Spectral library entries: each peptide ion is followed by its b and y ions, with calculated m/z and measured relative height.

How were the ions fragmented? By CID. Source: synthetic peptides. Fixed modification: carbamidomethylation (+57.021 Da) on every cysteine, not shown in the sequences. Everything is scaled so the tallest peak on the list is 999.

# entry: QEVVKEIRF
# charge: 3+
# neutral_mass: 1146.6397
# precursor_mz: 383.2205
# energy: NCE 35
#mass/charge, Relative, label
346.708, 999, y5++
396.242, 577, y6++
445.777, 507, y7++
564.314, 185, y4
435.271, 166, y3
322.187, 120, y2
166.086, 82, y1
510.298, 73, y8++
258.108, 54, b2
491.788, 54, b8++
357.177, 44, b3
357.195, 44, b6++
282.661, 43, y4++
456.245, 32, b4
584.340, 27, b5
292.674, 9, b5++
692.409, 9, y5
218.139, 8, y3++
END

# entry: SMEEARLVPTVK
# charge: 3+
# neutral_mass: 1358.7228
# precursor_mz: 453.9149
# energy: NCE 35
#mass/charge, Relative, label
571.332, 999, y10++
444.282, 76, y4
636.853, 55, y11++
442.290, 52, y8++
219.080, 51, b2
506.811, 37, y9++
507.258, 26, b9++
409.197, 9, b7++
817.387, 8, b7
348.122, 8, b3
352.655, 7, b6++
656.434, 5, y6
477.165, 5, b4
607.316, 3, b11++
704.303, 3, b6
406.771, 3, y7++
222.644, 3, y4++
543.350, 3, y5
916.456, 2, b8
548.202, 1, b5
557.782, 1, b10++
246.181, 1, y2
347.229, 1, y3
147.113, 1, y1
458.731, 1, b8++
272.179, 1, y5++
1013.508, 1, b9
812.535, 1, y7
1114.556, 1, b10
END

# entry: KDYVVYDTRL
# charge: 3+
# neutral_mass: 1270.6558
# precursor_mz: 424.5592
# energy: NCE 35
#mass/charge, Relative, label
605.329, 999, b5
334.174, 940, y5++
506.261, 659, b4
667.341, 582, y5
504.278, 470, y4
303.168, 445, b5++
570.788, 383, b9++
384.700, 333, b6++
407.193, 179, b3
389.251, 131, y3
244.129, 102, b2
383.708, 101, y6++
572.288, 96, y9++
132.102, 58, y1
442.213, 53, b7++
252.642, 39, y4++
492.737, 27, b8++
514.774, 25, y8++
768.393, 23, b6
288.203, 19, y2
253.634, 12, b4++
195.129, 6, y3++
766.409, 6, y6
433.243, 4, y7++
883.420, 3, b7
204.100, 1, b3++
END

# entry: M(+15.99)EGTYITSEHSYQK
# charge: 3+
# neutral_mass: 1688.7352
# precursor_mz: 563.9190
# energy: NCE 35
#mass/charge, Relative, label
707.336, 999, y12++
546.770, 211, y9++
771.857, 201, y13++
772.322, 201, b13++
490.228, 182, y8++
628.301, 170, y10++
708.293, 167, b12++
525.267, 69, y4
678.825, 65, y11++
277.085, 60, b2
439.704, 58, y7++
662.326, 49, y5
979.448, 37, y8
598.218, 31, b5
878.400, 30, y7
331.666, 28, y5++
435.154, 27, b4
711.302, 27, b6
334.107, 24, b3
791.368, 24, y6
438.235, 15, y3
583.245, 14, b10++
626.761, 13, b11++
812.349, 12, b7
275.171, 11, y2
396.188, 9, y6++
1092.532, 6, y9
1028.424, 5, b9
899.382, 3, b8
263.137, 3, y4++
1165.483, 1, b10
1252.515, 1, b11
1415.578, 1, b12
END

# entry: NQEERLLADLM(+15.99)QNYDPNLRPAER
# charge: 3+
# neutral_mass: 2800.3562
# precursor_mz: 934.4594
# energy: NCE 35
#mass/charge, Relative, label
476.770, 999, y8++
477.754, 639, b8++
866.925, 380, y14++
1069.527, 261, b9
925.423, 260, b15++
1849.839, 252, b15
867.909, 117, b14++
472.251, 94, y4
952.532, 50, y8
1182.611, 42, b10
1165.563, 42, b19++
924.439, 40, y15++
954.500, 38, b8
736.866, 38, y12++
786.378, 38, b13++
1314.130, 38, b22++
1067.559, 35, y9
1016.499, 35, y17++
770.379, 34, b6
729.356, 33, b12++
855.480, 32, y7
883.463, 31, b7
657.295, 27, b5
628.353, 27, y5
534.283, 24, y9++
1249.608, 23, b21++
1073.042, 23, y18++
959.957, 23, y16++
1344.164, 21, y22++
428.243, 21, y7++
1087.513, 20, b18++
1230.623, 20, y10
1329.647, 18, b11
1280.135, 18, y21++
665.327, 17, b11++
741.437, 15, y6
442.235, 14, b7++
372.151, 14, b3
1457.705, 13, b12
535.267, 11, b9++
371.222, 11, y6++
1215.613, 11, y20++
385.693, 10, b6++
1030.971, 9, b17++
375.199, 8, y3
329.151, 7, b5++
1472.724, 6, y12
304.162, 5, y2
1734.812, 3, b14
1847.870, 2, y15
501.194, 1, b4
END

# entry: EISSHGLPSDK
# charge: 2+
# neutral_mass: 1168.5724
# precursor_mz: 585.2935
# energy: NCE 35
#mass/charge, Relative, label
446.225, 999, y4
464.230, 514, y9++
724.362, 486, b7
927.453, 457, y9
616.330, 436, y6
520.772, 306, y10++
753.389, 178, y7
1023.474, 155, b10
377.198, 139, y7++
840.421, 136, y8
554.257, 129, b5
611.278, 84, b6
420.714, 76, y8++
559.309, 70, y5
243.134, 60, b2
262.140, 41, y2
349.172, 40, y3
821.415, 22, b8
908.447, 17, b9
330.166, 17, b3
411.211, 11, b8++
306.143, 5, b6++
1040.537, 4, y10
308.669, 1, y6++
END

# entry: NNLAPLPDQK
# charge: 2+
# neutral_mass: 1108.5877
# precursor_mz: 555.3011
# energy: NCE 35
#mass/charge, Relative, label
697.388, 999, y6
413.214, 431, b4
768.425, 424, y7
342.177, 382, b3
487.251, 157, y4
229.093, 117, b2
881.509, 115, y8
623.351, 72, b6
835.431, 52, b8
275.171, 31, y2
963.489, 23, b9
600.335, 10, y5
498.280, 9, y9++
349.198, 9, y6++
510.267, 7, b5
441.258, 5, y8++
390.198, 5, y3
720.404, 3, b7
384.716, 1, y7++
995.552, 1, y9
END

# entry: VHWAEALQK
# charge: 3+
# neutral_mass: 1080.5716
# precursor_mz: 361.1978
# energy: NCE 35
#mass/charge, Relative, label
312.150, 999, b5++
459.293, 929, y4
388.255, 519, y3
347.669, 507, b6++
230.150, 292, y4++
623.294, 247, b5
494.251, 231, b4
275.171, 169, y2
404.211, 155, b7++
194.631, 105, y3++
694.331, 104, b6
423.214, 92, b3
423.229, 92, y7++
588.335, 79, y5
237.135, 75, b2
468.240, 72, b8++
491.759, 56, y8++
330.190, 54, y6++
294.671, 45, y5++
147.113, 45, y1
247.629, 42, b4++
212.111, 14, b3++
807.415, 7, b7
138.089, 1, y2++
659.372, 1, y6
119.071, 1, b2++
END

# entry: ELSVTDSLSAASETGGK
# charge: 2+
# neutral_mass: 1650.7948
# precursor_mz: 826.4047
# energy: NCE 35
#mass/charge, Relative, label
807.384, 999, y9
649.315, 370, y7
761.883, 346, y16++
1223.575, 343, y13
578.278, 268, y6
720.352, 247, y8
1122.527, 239, y12
1007.500, 189, y11
920.468, 158, y10
705.341, 124, y15++
1409.675, 117, y15
1161.563, 113, b12
530.282, 105, b5
1505.697, 104, b16
732.341, 103, b7
491.246, 98, y5
1074.531, 96, b11
612.291, 86, y13++
1391.654, 83, b14
1003.494, 78, b10
845.425, 70, b8
645.309, 60, b6
932.457, 60, b9
1290.606, 55, b13
362.203, 42, y4
243.134, 24, b2
1322.643, 21, y14
1448.675, 19, b15
661.825, 19, y14++
1522.760, 17, y16
429.234, 14, b4
404.196, 13, y9++
330.166, 12, b3
END

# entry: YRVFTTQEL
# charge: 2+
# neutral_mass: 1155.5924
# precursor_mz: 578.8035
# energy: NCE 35
#mass/charge, Relative, label
513.256, 999, b8++
896.462, 659, b7
566.309, 310, b4
667.356, 299, b5
490.251, 231, y4
261.145, 215, y2
768.404, 208, b6
591.298, 140, y5
1025.505, 137, b8
320.172, 134, b2
837.435, 124, y7
389.203, 121, y3
448.735, 99, b7++
419.240, 90, b3
738.367, 68, y6
497.272, 28, y8++
334.182, 5, b5++
993.536, 4, y8
END

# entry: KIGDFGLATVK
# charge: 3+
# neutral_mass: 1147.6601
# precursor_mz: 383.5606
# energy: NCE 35
#mass/charge, Relative, label
418.266, 999, y4
401.727, 916, b8++
366.208, 663, b7++
618.325, 335, b6
347.229, 221, y3
531.350, 193, y5
309.666, 173, b6++
294.689, 155, y6++
266.179, 150, y5++
561.303, 133, b5
209.637, 122, y4++
588.372, 120, y6
731.409, 103, b7
414.235, 82, b4
452.250, 62, b9++
174.118, 50, y3++
501.785, 43, b10++
368.224, 41, y7++
454.248, 38, y9++
246.181, 37, y2
147.113, 32, y1
510.790, 27, y10++
281.155, 21, b5++
242.186, 13, b2
299.208, 10, b3
802.446, 8, b8
207.621, 2, b4++
150.108, 1, b3++
903.493, 1, b9
END

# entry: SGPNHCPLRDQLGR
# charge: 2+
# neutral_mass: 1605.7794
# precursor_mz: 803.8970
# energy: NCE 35
#mass/charge, Relative, label
1134.511, 999, b10
473.283, 605, y4
653.246, 204, b6
760.381, 142, y13++
588.310, 127, y5
493.215, 116, b5
626.322, 110, y10++
1019.484, 104, b9
716.841, 98, b13++
688.330, 89, b12++
1432.675, 89, b13
731.870, 75, y12++
631.788, 67, b11++
750.299, 59, b7
1251.637, 53, y10
863.383, 43, b8
954.548, 41, y8
744.411, 40, y6
510.246, 39, b9++
1262.569, 28, b11
1114.579, 27, y9
567.759, 24, b10++
1375.654, 23, b12
356.156, 17, b4
345.224, 17, y3
557.793, 11, y9++
375.653, 10, b7++
432.195, 9, b8++
232.140, 8, y2
429.251, 8, y7++
857.495, 8, y7
242.114, 7, b3
END

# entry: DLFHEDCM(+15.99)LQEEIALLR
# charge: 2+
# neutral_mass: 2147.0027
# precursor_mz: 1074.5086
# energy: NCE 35
#mass/charge, Relative, label
886.919, 999, y14++
1506.729, 519, y12
960.453, 460, y15++
1016.995, 453, y16++
1635.772, 400, y13
971.552, 317, y8
1391.702, 310, y11
757.315, 297, b6
642.288, 284, b5
843.493, 257, y7
714.451, 224, y6
1084.636, 203, y9
472.324, 198, y4
585.408, 163, y5
513.246, 158, b4
1305.524, 155, b10
1973.898, 142, b16
1231.672, 124, y10
1177.465, 124, b9
1676.693, 120, b13
1563.609, 111, b12
1747.730, 104, b14
1860.814, 96, b15
930.911, 96, b15++
917.346, 93, b7
1434.566, 81, b11
987.453, 73, b16++
401.287, 69, y3
1772.831, 59, y14
1064.381, 50, b8
753.868, 40, y12++
616.339, 31, y10++
696.355, 30, y11++
818.389, 27, y13++
874.369, 26, b14++
542.822, 26, y9++
486.280, 24, y8++
717.787, 20, b11++
376.187, 11, b3
END